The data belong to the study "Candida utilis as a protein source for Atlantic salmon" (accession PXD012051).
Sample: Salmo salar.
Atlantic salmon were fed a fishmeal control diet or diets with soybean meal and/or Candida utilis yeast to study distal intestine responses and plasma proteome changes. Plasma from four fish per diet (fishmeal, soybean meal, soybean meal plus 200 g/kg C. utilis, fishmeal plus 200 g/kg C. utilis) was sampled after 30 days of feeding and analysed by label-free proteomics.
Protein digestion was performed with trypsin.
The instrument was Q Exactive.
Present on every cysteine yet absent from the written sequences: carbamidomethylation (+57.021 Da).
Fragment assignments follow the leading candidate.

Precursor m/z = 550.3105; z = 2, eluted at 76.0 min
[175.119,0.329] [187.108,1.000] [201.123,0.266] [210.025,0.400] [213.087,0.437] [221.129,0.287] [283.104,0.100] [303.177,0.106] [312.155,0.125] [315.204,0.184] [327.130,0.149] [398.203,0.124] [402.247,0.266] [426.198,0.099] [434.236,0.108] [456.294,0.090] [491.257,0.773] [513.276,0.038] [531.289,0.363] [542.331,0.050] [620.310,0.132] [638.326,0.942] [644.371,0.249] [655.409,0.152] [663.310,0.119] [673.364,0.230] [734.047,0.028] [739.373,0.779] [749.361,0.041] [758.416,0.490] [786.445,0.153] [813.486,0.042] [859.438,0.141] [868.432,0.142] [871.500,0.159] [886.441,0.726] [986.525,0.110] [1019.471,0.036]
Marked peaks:
y1 +R 175.119
y3 +AG 303.177
y4 +V 402.247
y5 +E 531.289
y6 +L 644.371
y7 +N 758.416
y8 +I 871.500
y9 +D 986.525
y5-H2O 513.276
a2 201.123
Candidate: LDINLEVAGR
Confidence: confident
Chemical formula: C47H82N14O16
Monoisotopic mass: 1098.6033 Da
Share of listed intensity explained: 24%